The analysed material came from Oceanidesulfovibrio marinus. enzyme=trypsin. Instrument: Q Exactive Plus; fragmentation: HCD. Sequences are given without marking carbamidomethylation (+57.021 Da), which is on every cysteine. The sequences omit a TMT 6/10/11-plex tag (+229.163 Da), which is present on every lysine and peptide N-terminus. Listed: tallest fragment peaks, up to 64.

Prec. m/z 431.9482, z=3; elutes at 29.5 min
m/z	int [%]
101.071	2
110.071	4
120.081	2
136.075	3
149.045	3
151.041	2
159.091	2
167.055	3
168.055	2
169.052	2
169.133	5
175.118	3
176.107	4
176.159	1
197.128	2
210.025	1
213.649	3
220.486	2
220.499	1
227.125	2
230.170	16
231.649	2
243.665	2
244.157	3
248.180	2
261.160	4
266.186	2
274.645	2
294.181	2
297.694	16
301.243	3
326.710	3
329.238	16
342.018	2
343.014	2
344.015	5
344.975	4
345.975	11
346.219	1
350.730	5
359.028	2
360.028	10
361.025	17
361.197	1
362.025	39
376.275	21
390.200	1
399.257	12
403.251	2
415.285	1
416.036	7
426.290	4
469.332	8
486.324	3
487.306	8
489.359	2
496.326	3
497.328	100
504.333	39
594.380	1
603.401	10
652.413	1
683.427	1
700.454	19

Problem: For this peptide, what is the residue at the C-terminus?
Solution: Lysine, K.

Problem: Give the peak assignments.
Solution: 101.07 [imm Q], 169.13 [PV-CO internal], 197.13 [PV internal], 230.17 [tag ion], 244.16 [y2-NH3^2], 294.18 [PPV internal], 301.24 [a1], 329.24 [b1], 350.73 [y4^2], 376.28 [y1], 399.26 [y5^2], 426.29 [b2], 469.33 [a3], 486.32 [y2-H2O], 487.31 [y2-NH3], 497.33 [b3], 504.33 [y2], 594.38 [b4], 603.40 [y3], 683.43 [y4-NH3], 700.45 [y4]

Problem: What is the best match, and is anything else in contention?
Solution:
#1 VPAPPVQK [secure, 99%]

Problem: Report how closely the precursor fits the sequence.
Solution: By calculation the m/z is 431.9480, which means an error of +0.4 ppm.